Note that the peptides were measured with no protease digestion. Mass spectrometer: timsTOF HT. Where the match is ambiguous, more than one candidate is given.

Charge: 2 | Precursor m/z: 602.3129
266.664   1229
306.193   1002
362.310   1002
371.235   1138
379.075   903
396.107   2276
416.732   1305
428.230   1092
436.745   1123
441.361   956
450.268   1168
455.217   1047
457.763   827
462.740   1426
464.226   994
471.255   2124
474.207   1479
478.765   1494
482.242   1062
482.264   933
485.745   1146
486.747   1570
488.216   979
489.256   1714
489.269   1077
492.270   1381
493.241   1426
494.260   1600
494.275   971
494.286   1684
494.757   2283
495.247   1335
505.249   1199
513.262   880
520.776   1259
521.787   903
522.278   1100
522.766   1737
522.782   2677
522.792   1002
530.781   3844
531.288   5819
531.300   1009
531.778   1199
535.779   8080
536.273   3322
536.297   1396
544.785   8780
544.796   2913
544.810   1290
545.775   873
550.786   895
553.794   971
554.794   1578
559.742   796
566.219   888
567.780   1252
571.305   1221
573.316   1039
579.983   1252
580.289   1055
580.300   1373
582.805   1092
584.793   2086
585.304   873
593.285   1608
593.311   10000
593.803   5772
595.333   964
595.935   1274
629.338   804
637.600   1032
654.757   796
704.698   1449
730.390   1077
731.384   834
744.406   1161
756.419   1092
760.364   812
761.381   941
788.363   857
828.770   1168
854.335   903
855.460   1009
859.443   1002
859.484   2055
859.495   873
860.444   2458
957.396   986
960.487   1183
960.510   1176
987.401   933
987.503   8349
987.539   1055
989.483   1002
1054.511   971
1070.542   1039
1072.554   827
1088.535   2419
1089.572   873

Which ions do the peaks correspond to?
455.217 b4-H2O
485.745 b8-NH3^2
494.260 b8^2
494.275 y8^2
535.779 b9-H2O^2
536.273 b9-NH3^2
544.785 b9^2
544.796 y9^2
593.311 precursor-H2O^2
593.803 precursor-NH3^2
629.338 b5
731.384 y6
760.364 b6
859.443 b7
859.484 y7
987.503 b8
987.539 y8
1070.542 b9-H2O
1088.535 b9

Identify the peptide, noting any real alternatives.
DTQKRMVQTP
Estimated confidence: very strong
Lower-ranked matches: none

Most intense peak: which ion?
The signal at m/z 593.311 is annotated precursor-H2O^2: the whole peptide after loss of water.

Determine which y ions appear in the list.
y6, y7, y8 and y9.